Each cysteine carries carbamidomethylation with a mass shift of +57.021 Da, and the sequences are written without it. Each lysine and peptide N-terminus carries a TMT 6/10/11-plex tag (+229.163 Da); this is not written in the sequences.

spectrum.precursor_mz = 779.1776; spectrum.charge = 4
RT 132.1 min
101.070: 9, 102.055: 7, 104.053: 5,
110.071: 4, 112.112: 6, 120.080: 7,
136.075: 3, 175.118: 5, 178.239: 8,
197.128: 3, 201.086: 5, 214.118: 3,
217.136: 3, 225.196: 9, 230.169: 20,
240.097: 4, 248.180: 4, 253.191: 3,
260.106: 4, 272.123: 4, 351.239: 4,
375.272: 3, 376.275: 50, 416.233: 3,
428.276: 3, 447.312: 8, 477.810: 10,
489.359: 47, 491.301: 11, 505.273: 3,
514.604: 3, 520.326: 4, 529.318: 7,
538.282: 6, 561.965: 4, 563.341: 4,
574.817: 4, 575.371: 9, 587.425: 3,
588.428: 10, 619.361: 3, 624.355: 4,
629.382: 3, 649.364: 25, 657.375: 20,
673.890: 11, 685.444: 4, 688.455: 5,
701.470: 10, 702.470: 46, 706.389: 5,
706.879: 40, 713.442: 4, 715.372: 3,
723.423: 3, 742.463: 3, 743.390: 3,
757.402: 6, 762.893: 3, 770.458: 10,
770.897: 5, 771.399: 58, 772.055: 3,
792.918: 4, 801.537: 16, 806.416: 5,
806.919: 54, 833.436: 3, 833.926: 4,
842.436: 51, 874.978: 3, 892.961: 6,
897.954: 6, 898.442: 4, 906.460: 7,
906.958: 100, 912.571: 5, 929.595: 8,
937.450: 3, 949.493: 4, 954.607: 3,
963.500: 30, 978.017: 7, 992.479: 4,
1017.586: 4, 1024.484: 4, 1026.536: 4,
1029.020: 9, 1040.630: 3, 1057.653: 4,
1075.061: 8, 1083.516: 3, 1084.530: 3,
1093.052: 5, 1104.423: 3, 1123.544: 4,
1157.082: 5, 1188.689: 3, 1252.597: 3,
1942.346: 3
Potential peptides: {"KNPGVGNGDDEAAELMQQVNVLK": "99%"}
PTMs: only the fixed ones; Molecular formula: C125[13C]12H228N33[15N]3O43S; Error: +0.6 ppm; Cleavages seen: 19 of 22; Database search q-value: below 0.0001; From protein: End-binding protein 1 (MAPRE1, A0ABI7ZAR0); Protein positions: 182-204; Protein's organism: Felis catus; Observed mass: 3112.681 Da; Stretches of unproven order: P3-G4, G6-N7, G8-D9
Fragment ions: imm(Q) (101.070), imm(E) (102.055), imm(M) (104.053), internal EA (201.086), internal VN (214.118), cleaved tag (230.169), internal MQ (260.106), internal EAA (272.123), b(2)++ (351.239), y(1) (376.275), b(4)++ (428.276), b(5)++ (477.810), y(2) (489.359), b(7)++ (563.341), b(1) (587.425), y(3) (588.428), b(9)++ (649.364), y(4)-NH3 (685.444), b(2) (701.470), y(4) (702.470), b(10)++ (706.879), b(11)-NH3++ (762.893), b(11)++ (771.399), y(5) (801.537), b(12)++ (806.919), b(13)-H2O++ (833.436), b(13)-NH3++ (833.926), b(13)++ (842.436), b(14)-H2O++ (897.954), b(14)-NH3++ (898.442), b(14)++ (906.958), y(6)-NH3 (912.571), y(6) (929.595), b(5) (954.607), b(15)++ (963.500), b(16)++ (1029.020), y(7)-NH3 (1040.630), y(7) (1057.653), b(17)-NH3++ (1084.530), b(17)++ (1093.052), b(18)++ (1157.082), y(8) (1188.689)
Looks chimeric with: GELQLPPPPPPGHYGAWAAQELQAK, 4+, precursor 778.43. Ions: b(2) (416.233), y(2) (447.312), b(3) (529.318), y(3) (575.371), b(4) (657.375), y(4) (688.455), b(5) (770.458)

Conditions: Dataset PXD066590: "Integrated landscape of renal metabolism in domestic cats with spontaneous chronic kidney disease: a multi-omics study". Derived from Felis catus. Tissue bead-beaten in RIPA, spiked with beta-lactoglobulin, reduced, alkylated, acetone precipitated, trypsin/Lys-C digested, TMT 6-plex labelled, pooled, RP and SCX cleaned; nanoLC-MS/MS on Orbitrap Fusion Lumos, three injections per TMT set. The sample: material: kidney cortex. Peptides were generated by digestion with trypsin. The experiment used Orbitrap Fusion Lumos as its mass spectrometer.